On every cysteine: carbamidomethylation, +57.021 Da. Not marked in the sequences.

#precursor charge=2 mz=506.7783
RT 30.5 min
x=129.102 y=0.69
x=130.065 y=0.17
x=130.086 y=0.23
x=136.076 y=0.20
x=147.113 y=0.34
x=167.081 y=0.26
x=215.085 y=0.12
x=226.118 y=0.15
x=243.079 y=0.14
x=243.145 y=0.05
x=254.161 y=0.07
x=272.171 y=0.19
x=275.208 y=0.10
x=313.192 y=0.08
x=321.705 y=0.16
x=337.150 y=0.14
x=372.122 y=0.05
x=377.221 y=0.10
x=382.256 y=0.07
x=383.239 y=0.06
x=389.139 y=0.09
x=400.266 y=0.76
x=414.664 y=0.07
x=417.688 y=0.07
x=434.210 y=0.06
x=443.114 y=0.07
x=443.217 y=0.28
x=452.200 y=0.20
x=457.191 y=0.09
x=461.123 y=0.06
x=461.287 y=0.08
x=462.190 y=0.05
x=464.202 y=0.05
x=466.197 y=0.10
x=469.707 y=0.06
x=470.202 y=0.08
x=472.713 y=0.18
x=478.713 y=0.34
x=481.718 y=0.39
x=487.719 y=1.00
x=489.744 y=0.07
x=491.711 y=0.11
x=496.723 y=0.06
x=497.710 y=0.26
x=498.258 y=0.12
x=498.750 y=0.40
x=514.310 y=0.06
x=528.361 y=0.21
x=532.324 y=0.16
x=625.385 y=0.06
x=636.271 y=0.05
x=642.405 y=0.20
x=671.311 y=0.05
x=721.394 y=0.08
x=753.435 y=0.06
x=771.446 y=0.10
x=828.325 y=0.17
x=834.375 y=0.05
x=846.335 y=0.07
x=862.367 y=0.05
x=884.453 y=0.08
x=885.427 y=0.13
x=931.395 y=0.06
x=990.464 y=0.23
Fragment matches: y1-H2O (129.102) | y1 (147.113) | y1-NH3 (130.086) | immonium Y (136.076) | precursor-NH3^2+ (498.258) | y6 (721.394) | y7 (884.453) | y7-NH3^2+ (434.210)
Peptide call: KYTTLMQK
Estimated probability: 90%
Could also be: none close
Modified residues: none | Elemental formula: C45H77N11O13S | Matched intensity: 17% | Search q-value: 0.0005 | Source protein: Serine/threonine-protein kinase TOR (LOC113507623, A0A7E5WZH8) | Protein's organism: Trichoplusia ni

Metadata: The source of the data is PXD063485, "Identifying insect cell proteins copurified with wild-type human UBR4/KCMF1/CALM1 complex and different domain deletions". Taxonomy: Trichoplusia ni. Conditions of this sample: strain: High Five cells; material: purified recombinant human UBR4/KCMF1/CALM1 complex with copurified insect proteins; extract: HisTrap affinity and size-exclusion purification. Peptides were generated by digestion with trypsin. Instrument used: Orbitrap Exploris 480. Fragmentation used: HCD.